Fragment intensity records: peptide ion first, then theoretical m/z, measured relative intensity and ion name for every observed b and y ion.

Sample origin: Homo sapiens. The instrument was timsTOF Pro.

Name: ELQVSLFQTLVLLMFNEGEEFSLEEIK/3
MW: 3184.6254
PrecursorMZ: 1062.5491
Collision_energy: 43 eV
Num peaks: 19
260.197 64 y2
371.193 60 b3
389.239 17 y3
470.261 57 b4
518.282 29 y4
631.366 20 y5
670.377 81 b6
718.398 100 y6
785.867 48 y13++
851.387 52 y14++
907.930 41 y15++
945.504 28 b8
994.509 5 y8
1180.573 38 y10
1258.704 10 b11
1309.616 15 y11
1371.788 4 b12
1423.659 19 y12
1570.727 31 y13

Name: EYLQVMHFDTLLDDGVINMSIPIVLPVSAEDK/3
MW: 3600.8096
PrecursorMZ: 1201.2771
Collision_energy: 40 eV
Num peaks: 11
584.335 100 y11++
745.373 35 y7
858.457 41 y8
957.525 40 y9
995.485 26 b17++
1056.548 12 y20++
1118.027 36 b19++
1161.543 41 b20++
1167.662 12 y11
1218.085 60 b21++
1264.567 93 b10

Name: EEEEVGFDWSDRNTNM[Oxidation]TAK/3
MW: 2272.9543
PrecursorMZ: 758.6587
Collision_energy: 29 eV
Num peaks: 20
259.092 10 b2
319.198 16 y3
388.135 29 b3
517.178 24 b4
533.751 25 y9++
577.267 30 y10++
580.276 18 y5
616.246 15 b5
670.307 20 y11++
673.268 30 b6
681.324 15 y6
727.820 39 y12++
795.367 7 y7
801.354 16 y13++
820.336 14 b7
829.865 100 y14++
879.399 13 y15++
943.921 18 y16++
1008.442 4 y17++
1072.963 24 y18++

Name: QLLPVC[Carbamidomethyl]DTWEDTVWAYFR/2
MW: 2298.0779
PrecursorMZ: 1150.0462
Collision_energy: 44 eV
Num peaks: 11
242.150 72 b2
322.187 53 y2
355.234 100 b3
452.287 49 b4
485.251 68 y3
556.288 61 y4
742.367 72 y5
826.413 54 b7
841.436 61 y6
942.483 70 y7
1357.609 51 b11

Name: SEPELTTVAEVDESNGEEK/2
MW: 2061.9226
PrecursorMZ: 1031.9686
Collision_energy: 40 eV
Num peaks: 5
657.309 80 b6
857.425 70 b8
1006.432 56 y9
1057.505 38 b10
1156.573 100 b11

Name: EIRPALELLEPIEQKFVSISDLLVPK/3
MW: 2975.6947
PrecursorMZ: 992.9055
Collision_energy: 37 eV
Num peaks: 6
244.166 30 y2
343.234 100 y3
569.402 43 y5
954.035 70 b16++
971.577 12 y9
1164.662 23 b10

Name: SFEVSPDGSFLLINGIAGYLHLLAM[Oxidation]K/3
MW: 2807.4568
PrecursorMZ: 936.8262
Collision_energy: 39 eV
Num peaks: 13
235.108 82 b2
294.148 57 y2
364.150 97 b3
365.185 58 y3
463.219 38 b4
478.269 72 y4
550.251 100 b5
591.353 38 y5
1024.074 65 y19++
1109.563 7 b21++
1130.114 52 y21++
1173.630 44 y22++
1223.164 46 y23++

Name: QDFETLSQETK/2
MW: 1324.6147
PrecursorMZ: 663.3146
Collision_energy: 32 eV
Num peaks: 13
248.160 78 y2
377.203 96 y3
391.161 35 b3
505.262 70 y4
520.204 59 b4
592.294 100 y5
621.251 5 b5
705.378 89 y6
734.336 5 b6
806.425 35 y7
935.468 23 y8
1082.536 15 y9
1197.563 14 y10

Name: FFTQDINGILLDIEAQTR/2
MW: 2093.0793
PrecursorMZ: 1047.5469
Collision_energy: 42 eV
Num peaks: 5
475.262 100 y4
752.361 67 b6
1058.584 61 y9
1228.690 85 y11
1342.733 34 y12